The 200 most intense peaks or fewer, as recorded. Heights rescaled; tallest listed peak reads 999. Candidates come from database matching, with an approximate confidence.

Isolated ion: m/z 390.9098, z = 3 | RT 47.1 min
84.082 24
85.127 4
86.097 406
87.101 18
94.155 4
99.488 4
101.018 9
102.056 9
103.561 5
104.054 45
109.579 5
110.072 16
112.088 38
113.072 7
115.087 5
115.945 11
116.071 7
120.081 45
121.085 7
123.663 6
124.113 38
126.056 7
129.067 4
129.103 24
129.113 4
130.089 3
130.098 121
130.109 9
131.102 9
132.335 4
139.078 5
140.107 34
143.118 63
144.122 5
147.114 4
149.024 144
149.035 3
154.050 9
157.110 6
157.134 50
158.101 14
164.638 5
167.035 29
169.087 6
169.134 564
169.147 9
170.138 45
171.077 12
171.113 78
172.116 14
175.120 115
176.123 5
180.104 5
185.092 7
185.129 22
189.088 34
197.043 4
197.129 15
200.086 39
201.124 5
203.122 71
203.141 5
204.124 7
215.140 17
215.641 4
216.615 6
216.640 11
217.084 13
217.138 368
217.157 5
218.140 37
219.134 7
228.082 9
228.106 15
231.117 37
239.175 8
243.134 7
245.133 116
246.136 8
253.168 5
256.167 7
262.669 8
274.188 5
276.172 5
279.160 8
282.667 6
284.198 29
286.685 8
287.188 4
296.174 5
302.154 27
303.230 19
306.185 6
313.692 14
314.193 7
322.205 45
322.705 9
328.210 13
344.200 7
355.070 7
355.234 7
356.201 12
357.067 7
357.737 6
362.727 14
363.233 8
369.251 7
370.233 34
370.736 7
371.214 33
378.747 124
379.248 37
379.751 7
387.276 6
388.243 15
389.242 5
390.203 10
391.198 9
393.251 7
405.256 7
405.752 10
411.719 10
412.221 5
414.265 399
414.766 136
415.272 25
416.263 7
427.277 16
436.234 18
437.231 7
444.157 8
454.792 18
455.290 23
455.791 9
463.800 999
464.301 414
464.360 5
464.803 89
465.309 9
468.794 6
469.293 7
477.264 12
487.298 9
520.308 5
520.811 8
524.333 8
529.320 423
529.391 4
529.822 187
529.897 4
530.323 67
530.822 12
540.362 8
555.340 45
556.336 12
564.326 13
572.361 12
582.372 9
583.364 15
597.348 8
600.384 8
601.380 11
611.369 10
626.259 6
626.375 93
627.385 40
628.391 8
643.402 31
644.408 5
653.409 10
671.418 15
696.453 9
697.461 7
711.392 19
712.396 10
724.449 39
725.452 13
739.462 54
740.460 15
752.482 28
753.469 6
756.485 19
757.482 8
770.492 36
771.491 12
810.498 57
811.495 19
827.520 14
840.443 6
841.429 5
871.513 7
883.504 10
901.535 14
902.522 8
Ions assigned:
y8++	463.800
y9++	529.320
y8++ 13C	464.301
immonium L/I	86.097
y7++	414.265
a2+	217.138
y9++ 13C	529.822
y7++ 13C	414.766
y6++	378.747
b2+	245.133
y1+	175.120
y5-NH3+	626.375
y8++ 13C2	464.803
internal-VA	171.113
internal-MV-CO	203.122
y9++ 13C2	530.323
internal-VA-CO	143.118
y7-NH3+	810.498
y6-NH3+	739.462
internal-AL-CO	157.134
immonium M	104.054
y5++	322.205
y4-NH3+	555.340
immonium R-NH3	112.088
a2+ 13C	218.140
y6++ 13C	379.248
internal-MV	231.117
y6-NH3++	370.233
y3-NH3+	371.214
y5+	643.402
internal-VAL	284.198
internal-MVA	302.154
y7++ 13C2	415.272
y8-NH3++	455.290
internal-AL	185.129
y6+	756.485
y7-NH3+ 13C	811.495
immonium L/I 13C	87.101
y6-NH3+ 13C	740.460
y3+	388.243
internal-VA 13C	172.116
y7+	827.520
y5-NH3++	313.692
y9++ 13C3	530.822
y4+	572.361
y7-NH3++	405.752
y8-NH3++ 13C	455.791
y8++ 13C3	465.309
y5++ 13C	322.705
b2+ 13C	246.136
y6+ 13C	757.482
y4++	286.685
y9-NH3++	520.811
internal-VALA	355.234
internal-AK[+56.0262]	256.167
y6++ 13C2	379.751
y5-NH3++ 13C	314.193
internal-AK[+56.0262]GR	469.293
y6-NH3++ 13C	370.736
b3+	344.200
internal-LAK[+56.0262]	369.251
internal-MV-CO 13C	204.124
y1-H2O+	157.110
y1+ 13C	176.123
y3+ 13C	389.242
y5+ 13C	644.408
internal-VA-CO 13C	144.122
y4++ 13C	287.188
immonium R	129.113
Match: LMVALAK[+56.0262]GRR (confidence 0.90)
PTMs: propionylation on K7
Formula: C51H95N17O12S
Monoisotopic mass: 1169.7067 Da
Error: +0.8 ppm
Bonds covered: 8 of 9

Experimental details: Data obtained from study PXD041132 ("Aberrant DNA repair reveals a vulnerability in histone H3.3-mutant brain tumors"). The analysed material came from Homo sapiens. Experimental condition: strain: U2OS; material: cells (histone gel bands from total extract). Peptides were generated by digestion with trypsin. The spectra come from Q Exactive HF, and fragmentation was by HCD.